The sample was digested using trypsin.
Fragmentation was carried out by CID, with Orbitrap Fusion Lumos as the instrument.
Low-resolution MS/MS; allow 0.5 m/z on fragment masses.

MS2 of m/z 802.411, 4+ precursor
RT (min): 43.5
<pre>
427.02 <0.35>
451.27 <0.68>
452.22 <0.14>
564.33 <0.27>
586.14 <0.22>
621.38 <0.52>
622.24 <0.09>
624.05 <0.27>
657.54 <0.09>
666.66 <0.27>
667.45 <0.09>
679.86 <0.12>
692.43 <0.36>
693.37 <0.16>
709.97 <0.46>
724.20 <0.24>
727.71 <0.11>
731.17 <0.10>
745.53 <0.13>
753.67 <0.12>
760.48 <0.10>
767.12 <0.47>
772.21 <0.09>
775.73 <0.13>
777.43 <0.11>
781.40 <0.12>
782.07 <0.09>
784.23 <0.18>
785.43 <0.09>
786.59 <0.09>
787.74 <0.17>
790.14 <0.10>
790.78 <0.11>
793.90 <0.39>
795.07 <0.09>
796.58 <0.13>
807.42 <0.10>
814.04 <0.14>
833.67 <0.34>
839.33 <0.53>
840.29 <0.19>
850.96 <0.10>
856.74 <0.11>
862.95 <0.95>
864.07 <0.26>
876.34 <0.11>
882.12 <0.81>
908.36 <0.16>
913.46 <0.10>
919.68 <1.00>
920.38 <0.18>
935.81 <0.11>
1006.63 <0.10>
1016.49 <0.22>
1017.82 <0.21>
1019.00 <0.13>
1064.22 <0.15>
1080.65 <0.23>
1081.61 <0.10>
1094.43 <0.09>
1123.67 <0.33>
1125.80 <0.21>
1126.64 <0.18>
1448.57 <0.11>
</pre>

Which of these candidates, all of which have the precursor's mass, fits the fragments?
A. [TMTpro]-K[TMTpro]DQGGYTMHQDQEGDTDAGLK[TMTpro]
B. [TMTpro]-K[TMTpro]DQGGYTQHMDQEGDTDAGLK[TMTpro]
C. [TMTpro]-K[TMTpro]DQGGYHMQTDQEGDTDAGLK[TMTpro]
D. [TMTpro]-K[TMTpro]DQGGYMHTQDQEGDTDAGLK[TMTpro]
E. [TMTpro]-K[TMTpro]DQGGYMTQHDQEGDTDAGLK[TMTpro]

A fits best. Ion types: b and y; matched: 26 for A, 23 for B, 23 for C, 24 for D and 24 for E.

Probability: 99%
Ion assignments: 427.02 = b2++ | 451.27 = y1 | 452.22 = y1 13C | 564.33 = y2 | 621.38 = y3 | 622.24 = y3 13C | 679.86 = b7++ | 692.43 = y4 | 693.37 = y4 13C | 709.97 = b13+++ | 745.53 = b8++ | 767.12 = b15+++ | 790.78 = y12++ | 807.42 = y5 | 814.04 = b9++ | 839.33 = b17+++ | 862.95 = b18+++ | 882.12 = b19+++ | 908.36 = y6 | 919.68 = b20+++ | 1064.22 = b13++ | 1080.65 = y8 | 1081.61 = y8 13C